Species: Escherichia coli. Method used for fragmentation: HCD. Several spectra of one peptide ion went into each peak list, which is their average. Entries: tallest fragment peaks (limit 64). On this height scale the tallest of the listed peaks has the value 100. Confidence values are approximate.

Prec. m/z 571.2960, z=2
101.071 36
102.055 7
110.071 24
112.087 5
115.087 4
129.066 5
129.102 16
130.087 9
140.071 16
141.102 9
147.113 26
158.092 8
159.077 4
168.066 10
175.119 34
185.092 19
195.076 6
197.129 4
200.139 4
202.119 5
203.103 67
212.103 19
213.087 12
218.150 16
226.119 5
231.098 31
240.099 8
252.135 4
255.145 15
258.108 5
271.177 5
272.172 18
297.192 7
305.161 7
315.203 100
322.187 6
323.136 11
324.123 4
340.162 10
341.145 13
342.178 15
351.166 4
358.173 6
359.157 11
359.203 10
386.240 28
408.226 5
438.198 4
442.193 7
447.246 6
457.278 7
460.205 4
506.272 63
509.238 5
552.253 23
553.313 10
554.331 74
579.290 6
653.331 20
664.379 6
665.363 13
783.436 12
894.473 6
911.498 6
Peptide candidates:
1) TEQTQPAAPAK | high
Modified residues: none
Molecular formula: C48H80N14O18
Calculated mass: 1140.5775 Da
Matched intensity: 58%
Protein match: Protein-export membrane protein SecG (secG, P0AG99)
Location: 93-103
Protein's organism: Escherichia coli
Residues the ladder does not order: T1-E2
Assigned peaks: 147.113 is y1, 218.150 is y2, 315.203 is y3, 386.240 is y4, 457.278 is y5, 554.331 is y6, 783.436 is y8, 911.498 is y9, 231.098 is b2, 359.157 is b3, 460.205 is b4, 129.102 is y1-H2O, 130.087 is y1-NH3, 200.139 is y2-H2O, 297.192 is y3-H2O, 665.363 is y7-NH3, 894.473 is y9-NH3, 447.246 is y9-H2O^2, 213.087 is b2-H2O, 341.145 is b3-H2O, 442.193 is b4-H2O, 203.103 is a2, 226.119 is QP internal, 240.099 is EQ-H2O internal, 258.108 is EQ internal, 340.162 is QTQ-H2O internal, 358.173 is QTQ internal, 408.226 is PAAPA internal, 101.071 is imm(Q), 102.055 is imm(E)